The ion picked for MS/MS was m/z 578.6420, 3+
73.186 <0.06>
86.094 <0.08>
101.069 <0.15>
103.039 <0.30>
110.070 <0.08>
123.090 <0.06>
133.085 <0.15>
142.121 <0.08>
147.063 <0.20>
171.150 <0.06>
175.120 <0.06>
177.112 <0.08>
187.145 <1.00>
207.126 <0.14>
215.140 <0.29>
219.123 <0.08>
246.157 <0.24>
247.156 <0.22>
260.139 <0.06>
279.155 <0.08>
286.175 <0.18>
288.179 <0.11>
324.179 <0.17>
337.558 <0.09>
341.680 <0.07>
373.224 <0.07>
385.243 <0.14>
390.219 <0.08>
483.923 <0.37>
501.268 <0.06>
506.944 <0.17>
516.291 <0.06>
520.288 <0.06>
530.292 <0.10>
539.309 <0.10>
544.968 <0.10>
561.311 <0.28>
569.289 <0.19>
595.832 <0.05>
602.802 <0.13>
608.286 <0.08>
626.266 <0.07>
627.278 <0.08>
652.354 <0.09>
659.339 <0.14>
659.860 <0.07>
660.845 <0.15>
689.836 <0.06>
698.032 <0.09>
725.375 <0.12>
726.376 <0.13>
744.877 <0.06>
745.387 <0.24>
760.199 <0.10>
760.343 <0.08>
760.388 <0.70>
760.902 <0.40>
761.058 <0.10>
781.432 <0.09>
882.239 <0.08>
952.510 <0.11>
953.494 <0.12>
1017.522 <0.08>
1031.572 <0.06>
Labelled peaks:
175.120  y(1)
246.157  y(2)
569.289  y(5)
341.680  y(6)^2+
781.432  y(7)
1031.572  y(9)
516.291  y(9)^2+
760.388  y(14)^2+
215.140  b(2)
286.175  b(3)
953.494  b(9)
744.877  b(14)^2+
187.145  a(2)
86.094  Imm-L/I
101.069  Imm-Q
110.070  Imm-H
Proposed peptide: TLAMQASHLVLHADAR (prob. 0.99)
Modifications: none | Calculated monoisotopic mass: 1732.9043 Da | Precursor mass error: -0.1 ppm | Explained intensity: 37% | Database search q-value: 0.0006 | Protein: Stabilizer of axonemal microtubules 5 (SAXO5, F6YUL7) | Location: 115-130 | Organism: Equus caballus | Measured neutral mass: 1732.904 Da

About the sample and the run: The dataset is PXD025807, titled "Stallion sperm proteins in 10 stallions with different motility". Taxon: Equus caballus. The sample: material: spermatozoa; method: reversed-phase UHPLC, positive ESI, Q-TOF, auto MS/MS, label-free. Protease: trypsin. Which fragmentation method? CID.